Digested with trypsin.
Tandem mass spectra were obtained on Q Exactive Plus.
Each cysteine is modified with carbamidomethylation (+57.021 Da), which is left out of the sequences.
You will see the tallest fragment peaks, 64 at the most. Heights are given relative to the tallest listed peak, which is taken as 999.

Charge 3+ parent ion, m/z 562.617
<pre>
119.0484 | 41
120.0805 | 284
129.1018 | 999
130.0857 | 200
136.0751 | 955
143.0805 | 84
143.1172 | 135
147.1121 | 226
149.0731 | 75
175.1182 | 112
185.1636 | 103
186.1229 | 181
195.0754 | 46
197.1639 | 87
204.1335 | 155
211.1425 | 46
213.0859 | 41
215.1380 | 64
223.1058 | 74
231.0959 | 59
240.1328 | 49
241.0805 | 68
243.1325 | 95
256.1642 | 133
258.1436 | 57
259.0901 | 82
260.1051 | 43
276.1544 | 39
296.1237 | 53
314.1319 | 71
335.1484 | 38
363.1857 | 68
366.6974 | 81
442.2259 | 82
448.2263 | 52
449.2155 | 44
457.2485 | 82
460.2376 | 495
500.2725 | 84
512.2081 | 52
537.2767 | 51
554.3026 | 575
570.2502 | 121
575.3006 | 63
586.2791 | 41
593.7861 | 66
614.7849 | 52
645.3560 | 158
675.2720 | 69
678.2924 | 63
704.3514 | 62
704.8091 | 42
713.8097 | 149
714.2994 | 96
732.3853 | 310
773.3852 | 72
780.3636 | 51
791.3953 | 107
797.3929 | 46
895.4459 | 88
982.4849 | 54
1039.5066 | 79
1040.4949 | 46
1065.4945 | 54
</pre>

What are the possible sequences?
* KIEEFGSYSGKPSEK, 99%

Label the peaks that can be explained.
147.11: y(1)
276.15: y(2)
363.19: y(3)
460.24: y(4)
645.36: y(6)
732.39: y(7)
366.70: y(7)++
895.45: y(8)
448.23: y(8)++
982.48: y(9)
1039.51: y(10)
593.79: y(11)++
500.27: b(4)
704.35: b(6)
791.40: b(7)
129.10: y(1)-H2O
130.09: y(1)-NH3
258.14: y(2)-H2O
442.23: y(4)-H2O
773.39: b(7)-H2O
186.12: internal GK
215.14: internal IE-CO
231.10: internal EE-CO
241.08: internal EE-H2O
243.13: internal IE
259.09: internal EE
296.12: internal PSE-H2O
314.13: internal PSE
120.08: immonium F
136.08: immonium Y

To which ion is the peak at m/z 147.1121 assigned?
The identity of the m/z 147.1121 peak is y(1): the last residue (K), charge 1+.